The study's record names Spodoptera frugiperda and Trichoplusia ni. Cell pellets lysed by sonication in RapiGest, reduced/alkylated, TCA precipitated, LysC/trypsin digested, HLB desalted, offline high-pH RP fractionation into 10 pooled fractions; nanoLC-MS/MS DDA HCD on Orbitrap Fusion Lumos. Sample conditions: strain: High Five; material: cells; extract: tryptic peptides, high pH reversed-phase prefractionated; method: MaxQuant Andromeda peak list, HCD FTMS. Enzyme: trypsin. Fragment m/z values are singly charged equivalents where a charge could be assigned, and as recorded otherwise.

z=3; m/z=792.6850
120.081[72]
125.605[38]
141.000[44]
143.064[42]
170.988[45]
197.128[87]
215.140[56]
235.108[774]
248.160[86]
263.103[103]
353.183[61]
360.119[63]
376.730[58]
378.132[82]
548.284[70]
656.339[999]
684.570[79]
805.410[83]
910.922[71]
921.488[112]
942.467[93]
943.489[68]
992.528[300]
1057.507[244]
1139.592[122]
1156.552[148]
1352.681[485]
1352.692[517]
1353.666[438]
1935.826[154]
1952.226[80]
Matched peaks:
y(2) +TK	248.160
y(8)	805.410
y(9) +H	942.467
y(10) +D	1057.507
y(11) +V	1156.552
y(13) +PV	1352.681
b(2) +DF	263.103
b(3) +D	378.132
b(3)-H2O	360.119
a(2)	235.108
internal PVVDH	548.284
Imm-F	120.081
Assignment: DFDSGDQC[+57.0215]VPVVDHGLGSNETK
ID confidence: good, 90%
Modifications: carbamidomethylation on C8; Calculated monoisotopic mass: 2375.0336 Da; Order taken from the database: D1-F2, S4-V9, P10-V11, G15-E20, T21-K22